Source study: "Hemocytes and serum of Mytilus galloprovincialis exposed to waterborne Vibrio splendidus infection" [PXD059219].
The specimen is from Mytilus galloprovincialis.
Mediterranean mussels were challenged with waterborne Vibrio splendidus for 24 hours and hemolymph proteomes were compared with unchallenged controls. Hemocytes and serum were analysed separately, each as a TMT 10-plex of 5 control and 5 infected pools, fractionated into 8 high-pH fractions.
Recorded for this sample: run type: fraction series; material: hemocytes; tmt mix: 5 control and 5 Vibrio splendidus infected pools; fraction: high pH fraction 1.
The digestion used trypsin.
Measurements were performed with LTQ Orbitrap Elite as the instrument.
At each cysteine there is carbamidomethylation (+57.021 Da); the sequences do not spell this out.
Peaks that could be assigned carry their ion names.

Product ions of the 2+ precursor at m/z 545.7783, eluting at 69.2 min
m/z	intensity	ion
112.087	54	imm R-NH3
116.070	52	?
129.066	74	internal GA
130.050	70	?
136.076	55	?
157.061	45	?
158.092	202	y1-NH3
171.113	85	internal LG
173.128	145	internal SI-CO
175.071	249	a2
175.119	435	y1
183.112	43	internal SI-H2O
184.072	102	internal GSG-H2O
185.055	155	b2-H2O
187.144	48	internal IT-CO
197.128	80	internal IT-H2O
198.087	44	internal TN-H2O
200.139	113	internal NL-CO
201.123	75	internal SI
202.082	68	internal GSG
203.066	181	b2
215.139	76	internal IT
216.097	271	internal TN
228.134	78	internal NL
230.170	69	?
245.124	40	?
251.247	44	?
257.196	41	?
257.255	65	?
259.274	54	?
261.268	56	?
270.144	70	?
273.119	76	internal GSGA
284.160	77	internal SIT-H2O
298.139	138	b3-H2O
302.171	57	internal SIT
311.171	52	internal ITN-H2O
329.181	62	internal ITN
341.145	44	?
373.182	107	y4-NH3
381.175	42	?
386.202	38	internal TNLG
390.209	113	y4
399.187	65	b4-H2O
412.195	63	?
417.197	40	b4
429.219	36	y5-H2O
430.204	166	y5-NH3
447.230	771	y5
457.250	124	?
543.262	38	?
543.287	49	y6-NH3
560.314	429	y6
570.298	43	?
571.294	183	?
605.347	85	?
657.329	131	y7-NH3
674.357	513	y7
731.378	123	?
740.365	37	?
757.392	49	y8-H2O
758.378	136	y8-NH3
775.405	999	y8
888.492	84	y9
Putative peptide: DSITNLGSGAR
Confidence in the match: confident, 99%
Chemical formula: C43H75N15O18 | Calculated mass: 1089.5415 Da | Precursor mass error: +0.5 ppm | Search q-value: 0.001 | Species: Mytilus galloprovincialis | Neutral mass: 1089.542 Da